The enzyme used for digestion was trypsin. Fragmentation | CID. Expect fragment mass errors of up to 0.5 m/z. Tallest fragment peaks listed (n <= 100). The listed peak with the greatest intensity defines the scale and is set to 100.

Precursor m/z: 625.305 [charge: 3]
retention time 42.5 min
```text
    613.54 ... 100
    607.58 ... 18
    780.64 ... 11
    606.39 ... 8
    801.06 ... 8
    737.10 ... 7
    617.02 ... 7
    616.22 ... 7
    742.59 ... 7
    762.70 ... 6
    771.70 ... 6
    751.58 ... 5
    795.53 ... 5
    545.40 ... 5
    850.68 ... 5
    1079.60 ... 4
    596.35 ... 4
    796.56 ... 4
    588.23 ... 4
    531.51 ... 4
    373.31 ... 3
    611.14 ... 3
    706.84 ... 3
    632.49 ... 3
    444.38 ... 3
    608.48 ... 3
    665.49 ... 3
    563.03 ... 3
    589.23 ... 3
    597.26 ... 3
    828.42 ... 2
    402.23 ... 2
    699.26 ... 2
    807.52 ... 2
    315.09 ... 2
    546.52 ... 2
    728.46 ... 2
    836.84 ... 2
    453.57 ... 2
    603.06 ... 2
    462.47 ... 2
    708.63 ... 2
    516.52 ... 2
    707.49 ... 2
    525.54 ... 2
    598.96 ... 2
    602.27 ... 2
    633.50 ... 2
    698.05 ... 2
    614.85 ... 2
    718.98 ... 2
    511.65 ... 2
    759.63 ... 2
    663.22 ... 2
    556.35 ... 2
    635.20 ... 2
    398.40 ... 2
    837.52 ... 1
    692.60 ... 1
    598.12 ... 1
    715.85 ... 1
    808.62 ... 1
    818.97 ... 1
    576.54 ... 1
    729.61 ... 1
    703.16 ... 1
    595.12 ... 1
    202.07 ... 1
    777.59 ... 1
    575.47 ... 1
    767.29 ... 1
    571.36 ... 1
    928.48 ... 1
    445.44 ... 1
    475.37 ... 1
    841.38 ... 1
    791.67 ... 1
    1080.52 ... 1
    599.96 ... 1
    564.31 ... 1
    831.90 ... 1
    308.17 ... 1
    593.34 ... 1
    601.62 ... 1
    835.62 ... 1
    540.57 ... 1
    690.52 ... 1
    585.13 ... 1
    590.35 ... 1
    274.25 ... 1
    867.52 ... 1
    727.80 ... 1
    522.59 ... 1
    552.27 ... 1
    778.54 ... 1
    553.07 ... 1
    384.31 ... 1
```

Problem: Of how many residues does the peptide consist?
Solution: The peptide is 19 residues long.

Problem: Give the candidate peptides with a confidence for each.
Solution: SNISGFGGSGSQYSTAVVR
Match probability: 0.99

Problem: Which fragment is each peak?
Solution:
m/z 373.31: y3
m/z 402.23: b4
m/z 444.38: y4
m/z 445.44: y4 isotope
m/z 462.47: y8^2+
m/z 545.40: y5
m/z 546.52: y5 isotope
m/z 606.39: b6 or y12^2+
m/z 632.49: y6
m/z 665.49: b14^2+
m/z 706.84: b15-18^2+
m/z 708.63: y14^2+
m/z 737.10: y15^2+
m/z 751.58: b16^2+
m/z 780.64: y16^2+
m/z 795.53: y7
m/z 801.06: b17^2+
m/z 807.52: b9
m/z 808.62: b9 isotope
m/z 850.68: b18^2+
m/z 1079.60: b12
m/z 1080.52: b12 isotope

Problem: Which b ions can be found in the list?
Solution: b4, b9, b12, b14, b16, b17 and b18.